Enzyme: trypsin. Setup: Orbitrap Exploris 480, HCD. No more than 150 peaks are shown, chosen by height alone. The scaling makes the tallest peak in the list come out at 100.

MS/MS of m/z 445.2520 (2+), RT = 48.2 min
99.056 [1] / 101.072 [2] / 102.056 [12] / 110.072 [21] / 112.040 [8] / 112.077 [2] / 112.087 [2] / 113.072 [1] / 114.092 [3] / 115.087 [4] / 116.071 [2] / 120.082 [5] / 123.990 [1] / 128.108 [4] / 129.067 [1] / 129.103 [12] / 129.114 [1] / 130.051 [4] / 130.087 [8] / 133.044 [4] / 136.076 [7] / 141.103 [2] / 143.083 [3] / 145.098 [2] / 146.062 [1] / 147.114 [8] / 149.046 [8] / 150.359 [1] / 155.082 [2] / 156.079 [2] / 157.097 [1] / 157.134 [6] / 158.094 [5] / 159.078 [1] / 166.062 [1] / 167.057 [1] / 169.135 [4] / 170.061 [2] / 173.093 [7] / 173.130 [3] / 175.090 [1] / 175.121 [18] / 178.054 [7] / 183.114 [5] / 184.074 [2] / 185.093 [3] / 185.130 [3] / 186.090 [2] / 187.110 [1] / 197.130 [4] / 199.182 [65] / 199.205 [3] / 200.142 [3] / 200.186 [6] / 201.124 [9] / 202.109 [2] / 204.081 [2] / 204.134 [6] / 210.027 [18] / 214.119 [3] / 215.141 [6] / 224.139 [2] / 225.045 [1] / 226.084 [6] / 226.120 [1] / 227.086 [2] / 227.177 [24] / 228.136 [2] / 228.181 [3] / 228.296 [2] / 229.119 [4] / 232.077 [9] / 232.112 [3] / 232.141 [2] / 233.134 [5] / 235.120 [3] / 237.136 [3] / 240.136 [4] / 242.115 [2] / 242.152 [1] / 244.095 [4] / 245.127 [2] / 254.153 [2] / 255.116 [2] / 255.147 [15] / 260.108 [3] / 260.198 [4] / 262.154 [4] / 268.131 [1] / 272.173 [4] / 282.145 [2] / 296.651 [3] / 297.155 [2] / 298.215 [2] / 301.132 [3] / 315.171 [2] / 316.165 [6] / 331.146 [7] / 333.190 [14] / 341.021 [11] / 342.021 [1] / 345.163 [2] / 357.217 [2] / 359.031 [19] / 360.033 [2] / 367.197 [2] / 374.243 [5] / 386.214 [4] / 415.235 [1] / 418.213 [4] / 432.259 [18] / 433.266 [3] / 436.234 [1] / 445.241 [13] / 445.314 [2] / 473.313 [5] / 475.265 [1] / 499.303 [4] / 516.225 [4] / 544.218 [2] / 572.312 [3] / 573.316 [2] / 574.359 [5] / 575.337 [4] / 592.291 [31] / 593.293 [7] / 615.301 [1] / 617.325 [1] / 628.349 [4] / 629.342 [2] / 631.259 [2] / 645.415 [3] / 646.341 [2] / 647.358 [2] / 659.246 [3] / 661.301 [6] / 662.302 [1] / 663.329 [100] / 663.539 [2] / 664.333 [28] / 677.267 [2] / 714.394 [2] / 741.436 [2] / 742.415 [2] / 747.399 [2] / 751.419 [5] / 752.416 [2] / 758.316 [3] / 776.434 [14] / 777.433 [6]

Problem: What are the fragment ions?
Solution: 663.329 -> y6, 199.182 -> a2, 592.291 -> y5, 664.333 -> y6 iso1, 227.177 -> b2, 175.121 -> y1, 432.259 -> y4, 333.190 -> y3, 232.077 -> internal AC(cam), 593.293 -> y5 iso1, 331.146 -> internal AC(cam)V, 200.186 -> a2 iso1, 157.134 -> internal LA-CO, 316.165 -> y3-NH3, 158.094 -> y1-NH3, 628.349 -> b6, 133.044 -> imm. C(cam), 262.154 -> y2, 185.130 -> internal LA, 228.181 -> b2 iso1, 260.108 -> internal C(cam)V, 232.112 -> internal C(cam)V-CO, 296.651 -> y5++, 433.266 -> y4 iso1, 298.215 -> b3, 112.087 -> imm. R-NH3, 245.127 -> y2-NH3, 345.163 -> internal LAC(cam), 204.081 -> internal AC(cam)-CO, 297.155 -> y5++ iso1, 159.078 -> internal AS, 415.235 -> y4-NH3, 129.114 -> imm. R

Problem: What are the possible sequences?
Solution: LLAC(cam)VASR (prob. 0.99)

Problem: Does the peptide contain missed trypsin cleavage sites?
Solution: No site was missed.

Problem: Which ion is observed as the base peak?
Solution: That peak, m/z 663.329, is y6: the last 6 residues (ACVASR), charge 1+.

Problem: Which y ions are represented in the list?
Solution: y1, y2, y3, y4, y5 and y6.

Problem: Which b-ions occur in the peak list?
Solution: b2, b3 and b6.